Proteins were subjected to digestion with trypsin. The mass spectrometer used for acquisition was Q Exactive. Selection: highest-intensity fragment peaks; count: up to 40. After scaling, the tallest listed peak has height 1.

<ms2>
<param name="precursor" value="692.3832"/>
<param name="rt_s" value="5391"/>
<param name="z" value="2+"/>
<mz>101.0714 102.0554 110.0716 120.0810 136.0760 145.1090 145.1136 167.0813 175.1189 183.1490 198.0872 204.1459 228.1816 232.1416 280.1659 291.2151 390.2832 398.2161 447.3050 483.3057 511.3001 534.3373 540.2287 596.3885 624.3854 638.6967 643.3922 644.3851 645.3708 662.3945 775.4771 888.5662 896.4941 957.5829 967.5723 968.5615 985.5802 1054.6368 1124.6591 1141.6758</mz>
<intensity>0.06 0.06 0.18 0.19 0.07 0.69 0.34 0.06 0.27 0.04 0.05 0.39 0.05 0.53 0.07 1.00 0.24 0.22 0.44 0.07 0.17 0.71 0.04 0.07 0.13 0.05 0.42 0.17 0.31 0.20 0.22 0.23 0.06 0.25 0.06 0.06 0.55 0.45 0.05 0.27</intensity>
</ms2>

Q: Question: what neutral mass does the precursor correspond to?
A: It is 1382.752 Da, since (m/z − 1.00728) × 2 gives that value.

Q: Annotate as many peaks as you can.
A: 291.2151 [y1], 534.3373 [y4], 145.1090 [intact tag], 232.1416 [b1], 1054.6368 [y9-H3PO4], 447.3050 [y3], 643.3922 [precursor-H3PO4^2+], 204.1459 [a1], 645.3708 [y5-NH3], 957.5829 [y8-H3PO4], 390.2832 [y2], 888.5662 [y7], 775.4771 [y6], 398.2161 [b3-H3PO4], 662.3945 [y5], 511.3001 [b4-H3PO4], 644.3851 [y5-H2O], 624.3854 [b5-H3PO4], 101.0714 [Q immonium], 896.4941 [b8-H3PO4]

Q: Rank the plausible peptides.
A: [+144.1021]-SPS[+79.9663]LLQSGVK[+144.1021] (prob. 90%)

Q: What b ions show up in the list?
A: b1.